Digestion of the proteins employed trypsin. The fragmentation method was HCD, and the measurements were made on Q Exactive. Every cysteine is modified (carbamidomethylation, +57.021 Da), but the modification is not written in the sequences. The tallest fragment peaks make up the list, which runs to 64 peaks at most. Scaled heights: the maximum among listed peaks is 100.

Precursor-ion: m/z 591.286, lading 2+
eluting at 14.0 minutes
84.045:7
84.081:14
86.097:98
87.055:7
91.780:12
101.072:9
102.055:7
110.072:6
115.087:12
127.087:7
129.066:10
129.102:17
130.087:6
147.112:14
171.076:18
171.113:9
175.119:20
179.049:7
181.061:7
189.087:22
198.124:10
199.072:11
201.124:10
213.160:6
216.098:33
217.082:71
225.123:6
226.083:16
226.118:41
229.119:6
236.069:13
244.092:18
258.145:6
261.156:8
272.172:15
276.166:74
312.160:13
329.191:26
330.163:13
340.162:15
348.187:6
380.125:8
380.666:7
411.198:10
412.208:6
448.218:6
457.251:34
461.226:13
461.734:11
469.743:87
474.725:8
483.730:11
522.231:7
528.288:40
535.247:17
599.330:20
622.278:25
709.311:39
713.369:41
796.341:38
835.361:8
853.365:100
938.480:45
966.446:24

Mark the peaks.
y1 +R at 175.119; y3 +PG at 329.191; y5 +GA at 457.251; y6 +A at 528.288; y7 +A at 599.330; y8 +N at 713.369; y10 +PQ at 938.480; y10 2+ at 469.743; b2 +NE at 244.092; y10-NH3 2+ at 461.226; b2-H2O at 226.083; b9-H2O at 835.361; a1 at 87.055; a2 at 216.098; int GAP at 226.118; int PQN at 340.162; int PQNA at 411.198; E-H2O immonium at 84.045; Q immonium at 101.072; E immonium at 102.055

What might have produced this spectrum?
NEPQNAAGAPGR
Estimated probability: 99%

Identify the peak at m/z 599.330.
Peak m/z 599.330 -> y7: the last 7 residues (AAGAPGR), charge 1+.

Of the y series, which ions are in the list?
y1, y3, y5, y6, y7, y8 and y10.